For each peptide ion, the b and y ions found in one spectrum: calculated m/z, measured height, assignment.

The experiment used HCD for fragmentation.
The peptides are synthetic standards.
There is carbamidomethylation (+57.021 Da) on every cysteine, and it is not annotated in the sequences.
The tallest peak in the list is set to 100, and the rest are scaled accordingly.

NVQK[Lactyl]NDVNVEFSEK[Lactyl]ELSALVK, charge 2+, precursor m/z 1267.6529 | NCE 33
1993.01;32 "y17"
1763.94;26 "y15"
1664.87;80 "y14"
1550.83;24 "y13"
1451.76;100 "y12"
1322.72;68 "y11"
1175.65;46 "y10"
1083.54;26 "b9"
959.58;50 "y8"
870.43;24 "b7"
771.36;34 "b6"
759.46;31 "y7"
630.42;49 "y6"
542.29;73 "b4"
517.33;84 "y5"
430.30;53 "y4"
359.27;29 "y3"
342.18;89 "b3"
246.18;26 "y2"
214.12;75 "b2"
147.11;17 "y1"

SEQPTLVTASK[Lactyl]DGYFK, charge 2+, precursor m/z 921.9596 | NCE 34
1498.78;75 "y13"
1401.73;12 "y12"
1300.68;28 "y11"
1187.59;56 "y10"
1088.53;100 "y9"
987.48;36 "y8"
916.44;48 "y7"
829.41;17 "y6"
629.29;29 "y5"
514.27;42 "y4"
345.14;27 "b3"
294.18;44 "y2"
217.08;44 "b2"
147.11;36 "y1"

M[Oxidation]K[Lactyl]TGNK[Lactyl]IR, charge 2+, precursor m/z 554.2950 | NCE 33
960.55;12 "y7"
760.43;100 "y6"
659.38;49 "y5"
620.27;1 "b5"
602.36;7 "y4"
488.32;9 "y3"
480.78;2 "y7(2+)"
449.21;4 "b3"
410.70;1 "b6(2+)"
380.72;1 "y6(2+)"
348.16;23 "b2"
288.20;10 "y2"
175.12;19 "y1"

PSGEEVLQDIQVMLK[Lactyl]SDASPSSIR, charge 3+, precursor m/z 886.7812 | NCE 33
1462.76;22 "y13"
1363.69;13 "y12"
1232.65;18 "y11"
1119.56;31 "y10"
1030.54;10 "y18(2+)"
955.44;31 "b9"
919.45;72 "y9"
840.41;19 "b8"
832.42;31 "y8"
717.39;41 "y7"
646.35;28 "y6"
599.27;28 "b6"
559.32;32 "y5"
500.20;15 "b5"
371.16;13 "b4"
288.20;48 "y2"
242.11;7 "b3"
185.09;23 "b2"
175.12;100 "y1"

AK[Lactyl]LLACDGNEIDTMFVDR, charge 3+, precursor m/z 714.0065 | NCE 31
996.48;65 "y8"
901.44;29 "b8"
883.40;62 "y7"
768.37;10 "y6"
667.32;51 "y5"
536.28;35 "y4"
498.33;34 "b4"
451.23;7 "b8(2+)"
389.21;36 "y3"
385.24;100 "b3"
290.15;16 "y2"
272.16;70 "b2"
175.12;84 "y1"

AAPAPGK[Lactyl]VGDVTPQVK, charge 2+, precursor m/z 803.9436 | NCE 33
1464.81;3 "y14"
1367.75;6 "y13"
1296.72;60 "y12"
1199.66;14 "y11"
1142.64;6 "y10"
1136.59;3 "b12"
942.53;33 "y9"
843.46;49 "y8"
768.43;4 "y15(2+)"
764.43;2 "b8"
732.91;20 "y14(2+)"
684.38;8 "y13(2+)"
671.41;16 "y6"
665.36;4 "b7"
648.86;100 "y12(2+)"
572.34;13 "y5"
571.82;3 "y10(2+)"
518.28;1 "b11(2+)"
471.29;49 "y4"
465.25;1 "b6"
408.22;1 "b5"
374.24;2 "y3"
311.17;8 "b4"
246.18;6 "y2"
240.13;35 "b3"
147.11;7 "y1"
143.08;2 "b2"

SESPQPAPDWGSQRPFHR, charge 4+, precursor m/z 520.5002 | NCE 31
996.48;2 "y17(2+)"
984.51;1 "y8"
839.91;3 "y14(2+)"
775.88;7 "y13(2+)"
727.36;5 "y12(2+)"
712.40;1 "y5"
697.32;1 "b7"
691.84;100 "y11(2+)"
643.31;13 "y10(2+)"
626.28;5 "b6"
621.64;1 "y16(3+)"
585.80;36 "y9(2+)"
529.23;27 "b5"
492.76;12 "y8(2+)"
464.25;7 "y7(2+)"
461.56;2 "y11(3+)"
420.73;1 "y6(2+)"
401.17;5 "b4"
312.18;3 "y2"
304.11;7 "b3"
217.08;16 "b2"
175.12;27 "y1"

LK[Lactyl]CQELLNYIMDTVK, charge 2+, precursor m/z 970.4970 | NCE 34
1466.76;32 "y12"
1209.65;32 "y10"
1096.57;47 "y9"
983.49;63 "y8"
869.44;25 "y7"
706.38;37 "y6"
593.30;43 "y5"
347.23;18 "y3"
314.21;100 "b2"
147.11;65 "y1"

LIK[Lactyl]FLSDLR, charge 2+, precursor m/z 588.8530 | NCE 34
1063.61;7 "y8"
950.53;100 "y7"
750.41;90 "y6"
687.44;5 "b5"
603.35;40 "y5"
574.36;3 "b4"
532.31;3 "y8(2+)"
490.26;17 "y4"
475.77;6 "y7(2+)"
427.29;22 "b3"
403.23;3 "y3"
288.20;80 "y2"
227.18;10 "b2"
175.12;20 "y1"

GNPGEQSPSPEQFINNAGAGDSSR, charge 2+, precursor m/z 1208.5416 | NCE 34
1833.84;27 "y18"
1746.80;100 "y17"
1562.72;73 "y15"
1336.62;27 "y13"
1208.57;32 "y12"
1061.50;29 "y11"
948.41;79 "y10"
873.91;17 "y17(2+)"
834.37;35 "y9"
781.86;21 "y15(2+)"
720.33;38 "y8"
670.28;26 "b7"
649.29;54 "y7"
592.27;21 "y6"
521.23;32 "y5"
464.21;12 "y4"
455.19;15 "b5"
349.18;64 "y3"
175.12;45 "y1"